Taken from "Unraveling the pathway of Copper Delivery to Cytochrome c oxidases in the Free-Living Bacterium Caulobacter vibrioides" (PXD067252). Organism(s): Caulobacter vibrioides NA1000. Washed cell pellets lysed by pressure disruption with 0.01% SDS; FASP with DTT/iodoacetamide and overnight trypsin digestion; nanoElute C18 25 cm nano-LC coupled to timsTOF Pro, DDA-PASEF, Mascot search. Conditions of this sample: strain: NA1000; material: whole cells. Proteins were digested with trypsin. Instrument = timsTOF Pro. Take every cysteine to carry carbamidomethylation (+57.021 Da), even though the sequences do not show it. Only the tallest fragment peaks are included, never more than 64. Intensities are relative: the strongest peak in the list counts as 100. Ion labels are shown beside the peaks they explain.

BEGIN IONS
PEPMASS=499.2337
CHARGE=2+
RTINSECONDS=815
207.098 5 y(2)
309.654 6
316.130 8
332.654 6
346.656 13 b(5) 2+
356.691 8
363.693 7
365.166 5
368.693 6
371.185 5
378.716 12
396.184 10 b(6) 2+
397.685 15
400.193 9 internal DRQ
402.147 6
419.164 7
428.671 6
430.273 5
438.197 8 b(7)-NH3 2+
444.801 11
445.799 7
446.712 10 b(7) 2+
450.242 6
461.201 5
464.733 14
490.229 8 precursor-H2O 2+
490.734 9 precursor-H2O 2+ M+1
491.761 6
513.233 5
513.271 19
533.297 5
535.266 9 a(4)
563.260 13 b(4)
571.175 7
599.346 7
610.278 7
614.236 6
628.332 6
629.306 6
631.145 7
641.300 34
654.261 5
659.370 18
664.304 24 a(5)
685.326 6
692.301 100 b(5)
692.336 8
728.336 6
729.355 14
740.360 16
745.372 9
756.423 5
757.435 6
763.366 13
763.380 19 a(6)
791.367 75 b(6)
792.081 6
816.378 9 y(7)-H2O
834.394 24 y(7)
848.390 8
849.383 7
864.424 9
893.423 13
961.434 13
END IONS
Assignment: YDRQEVTS - fairly high
Modifications: none | Calculated monoisotopic mass: 996.4512 Da | Precursor error: +1.6 ppm | Bonds covered: 5 of 7 | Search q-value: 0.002 | Protein match: TonB-dependent receptor (CCNA_00858, A0A0H3C6P3) | Protein positions: 211-218 | Neutral mass: 996.453 Da | Cleavage: one end was not made by the enzyme | Residues the ladder does not order: D2-Q4